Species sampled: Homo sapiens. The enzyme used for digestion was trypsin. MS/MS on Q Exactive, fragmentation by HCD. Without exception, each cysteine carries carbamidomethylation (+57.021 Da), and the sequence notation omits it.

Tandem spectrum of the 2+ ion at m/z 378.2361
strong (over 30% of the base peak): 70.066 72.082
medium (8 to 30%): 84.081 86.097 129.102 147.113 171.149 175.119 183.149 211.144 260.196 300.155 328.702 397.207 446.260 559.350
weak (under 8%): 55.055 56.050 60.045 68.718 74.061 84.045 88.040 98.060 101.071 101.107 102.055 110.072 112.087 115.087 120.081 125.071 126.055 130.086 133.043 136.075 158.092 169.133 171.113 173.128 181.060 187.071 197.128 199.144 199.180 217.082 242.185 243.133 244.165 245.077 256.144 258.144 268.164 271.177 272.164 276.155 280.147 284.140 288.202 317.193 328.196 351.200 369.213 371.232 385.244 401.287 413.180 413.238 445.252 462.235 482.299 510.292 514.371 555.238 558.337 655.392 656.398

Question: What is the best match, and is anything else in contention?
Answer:
#1 VPLGELK, 0.95

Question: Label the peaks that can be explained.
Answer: 147.113 (y1) | 260.196 (y2) | 446.260 (y4) | 559.350 (y5) | 656.398 (y6) | 328.702 (y6²⁺) | 197.128 (b2) | 129.102 (y1-H2O) | 130.086 (y1-NH3) | 242.185 (y2-H2O) | 371.232 (y3-H2O) | 169.133 (a2) | 171.113 (LG internal) | 183.149 (PL-CO internal) | 187.071 (GE internal) | 211.144 (PL internal) | 243.133 (EL internal) | 268.164 (PLG internal) | 300.155 (LGE internal) | 397.207 (PLGE internal) | 413.238 (LGEL internal) | 510.292 (PLGEL internal) | 70.066 (P immonium) | 72.082 (V immonium) | 84.045 (E-H2O immonium) | 84.081 (K-NH3 immonium) | 86.097 (L/I immonium) | 101.107 (K immonium) | 102.055 (E immonium)

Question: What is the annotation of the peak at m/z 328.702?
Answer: m/z 328.702 is assigned as y6²⁺, that is, the last 6 residues (PLGELK), charge 2+.